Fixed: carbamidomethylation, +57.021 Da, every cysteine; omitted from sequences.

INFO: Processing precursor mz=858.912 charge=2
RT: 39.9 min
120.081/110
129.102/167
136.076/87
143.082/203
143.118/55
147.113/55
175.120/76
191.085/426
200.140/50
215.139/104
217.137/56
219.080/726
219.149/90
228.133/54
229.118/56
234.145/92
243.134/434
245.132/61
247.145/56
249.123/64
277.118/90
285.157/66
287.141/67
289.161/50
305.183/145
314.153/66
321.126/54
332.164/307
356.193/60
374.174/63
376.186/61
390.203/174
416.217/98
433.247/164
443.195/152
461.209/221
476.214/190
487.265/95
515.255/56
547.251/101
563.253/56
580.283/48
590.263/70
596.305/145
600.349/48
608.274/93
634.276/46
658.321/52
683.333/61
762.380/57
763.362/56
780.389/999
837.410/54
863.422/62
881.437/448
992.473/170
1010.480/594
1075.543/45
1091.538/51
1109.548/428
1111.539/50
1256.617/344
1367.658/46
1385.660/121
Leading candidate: SMLEFVETPSYQASK
Match probability: 99%
Modifications: none
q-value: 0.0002
Fragment annotation: 120.081 = F immonium; 129.102 = y_1-H2O; 136.076 = Y immonium; 147.113 = y_1; 191.085 = a_2; 215.139 = int LE-CO; 217.137 = int ML-CO; 219.080 = b_2; 219.149 = int FV-CO; 229.118 = int VE; 234.145 = y_2; 243.134 = int LE; 245.132 = int ML; 247.145 = int FV; 249.123 = int EF-CO; 277.118 = int EF; 305.183 = y_3; 314.153 = b_3-H2O; 332.164 = b_3; 374.174 = int MLE; 376.186 = int EFV; 390.203 = int LEF; 416.217 = y_4-NH3; 443.195 = b_4-H2O; 461.209 = b_4; 476.214 = int PSYQ; 547.251 = int PSYQA; 580.283 = a_5; 590.263 = b_5-H2O; 596.305 = y_5; 608.274 = b_5; 683.333 = y_6; 762.380 = y_7-H2O; 763.362 = y_7-NH3; 780.389 = y_7; 863.422 = y_8-H2O; 881.437 = y_8; 992.473 = y_9-H2O; 1010.480 = y_9; 1091.538 = y_10-H2O; 1109.548 = y_10; 1256.617 = y_11; 1367.658 = y_12-H2O; 1385.660 = y_12

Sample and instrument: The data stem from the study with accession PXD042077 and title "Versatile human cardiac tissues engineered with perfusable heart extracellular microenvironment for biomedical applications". The analysed material came from Sus scrofa domesticus. Sample details: material: decellularized heart extracellular matrix hydrogel. The protein sample was treated with trypsin for digestion. These are HCD spectra acquired on Q Exactive HF.